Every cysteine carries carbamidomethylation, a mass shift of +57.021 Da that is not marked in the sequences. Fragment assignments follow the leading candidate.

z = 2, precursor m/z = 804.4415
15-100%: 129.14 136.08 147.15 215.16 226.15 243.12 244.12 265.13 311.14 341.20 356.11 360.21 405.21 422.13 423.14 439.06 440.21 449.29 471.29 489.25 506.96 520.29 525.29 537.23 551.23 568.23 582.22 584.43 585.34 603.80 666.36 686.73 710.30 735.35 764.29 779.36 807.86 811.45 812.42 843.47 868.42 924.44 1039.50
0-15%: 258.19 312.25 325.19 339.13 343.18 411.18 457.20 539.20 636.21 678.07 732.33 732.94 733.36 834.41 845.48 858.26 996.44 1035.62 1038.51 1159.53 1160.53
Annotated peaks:
- y1+, 147.15
- y4+, 471.29
- y5+, 585.34
- y7+, 811.45
- y8+, 924.44
- y9+, 1038.51
- b2+, 243.12
- b3+, 356.11
- b4+, 457.20
- y1-H2O+, 129.14
- y2-NH3+, 258.19
- b2-NH3+, 226.15
- b3-NH3+, 339.13
- b4-NH3+, 440.21
- b6-H2O+, 666.36
- b7-H2O+, 779.36
- a2+, 215.16
- y7+ isotope, 812.42
Proposed peptide: QNLTINLPENPVQK, 99%
Modified residues: none
Elemental formula: C70H118N20O23
Calculated monoisotopic mass: 1606.8679 Da
Matched intensity: 36%
Species: Trichodesmium erythraeum

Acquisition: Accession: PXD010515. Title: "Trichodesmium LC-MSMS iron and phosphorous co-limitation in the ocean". The sample comes from Trichodesmium erythraeum IMS101. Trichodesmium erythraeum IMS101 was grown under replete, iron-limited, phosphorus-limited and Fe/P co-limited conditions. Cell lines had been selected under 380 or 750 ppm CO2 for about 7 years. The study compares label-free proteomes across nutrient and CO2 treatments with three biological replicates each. Recorded for this sample: strain: IMS101. Proteins were proteolysed with trypsin. Source instrument: Orbitrap Fusion. The fragment scans are low resolution (about ±0.5 m/z).